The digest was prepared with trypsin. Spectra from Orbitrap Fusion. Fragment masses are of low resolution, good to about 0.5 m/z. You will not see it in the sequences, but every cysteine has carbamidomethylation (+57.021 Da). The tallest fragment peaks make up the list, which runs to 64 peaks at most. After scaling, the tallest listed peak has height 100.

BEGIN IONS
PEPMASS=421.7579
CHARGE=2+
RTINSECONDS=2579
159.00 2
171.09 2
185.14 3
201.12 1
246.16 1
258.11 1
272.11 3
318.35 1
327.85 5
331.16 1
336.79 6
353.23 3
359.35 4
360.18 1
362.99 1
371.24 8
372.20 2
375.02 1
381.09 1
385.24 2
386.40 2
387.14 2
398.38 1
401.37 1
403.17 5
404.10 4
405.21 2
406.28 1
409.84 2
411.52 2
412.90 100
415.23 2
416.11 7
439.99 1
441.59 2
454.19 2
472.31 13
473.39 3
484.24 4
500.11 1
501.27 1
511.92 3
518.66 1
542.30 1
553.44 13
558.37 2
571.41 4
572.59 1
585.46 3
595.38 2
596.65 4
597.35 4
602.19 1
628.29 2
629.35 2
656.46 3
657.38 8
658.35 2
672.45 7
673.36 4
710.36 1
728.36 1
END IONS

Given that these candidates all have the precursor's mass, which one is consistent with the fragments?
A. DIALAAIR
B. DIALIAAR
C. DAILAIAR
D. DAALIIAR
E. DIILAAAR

It is D, DAALIIAR. Number of matched b and y ions: 4 for A, 4 for B, 7 for C, 9 for D and 3 for E.

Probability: 0.85
Runners-up: VATVSLPR (confidence 0.05)
Fragment annotation, taking the likeliest candidate:
  359.35 y3+ +IAR
  472.31 y4+ +I
  585.46 y5+ +L
  656.46 y6+ +A
  371.24 b4+
  484.24 b5+ +I
  597.35 b6+ +I
  353.23 b4-H2O+
  412.90 parent-H2O++
  360.18 y3+ isotope
  372.20 b4+ isotope
  473.39 y4+ isotope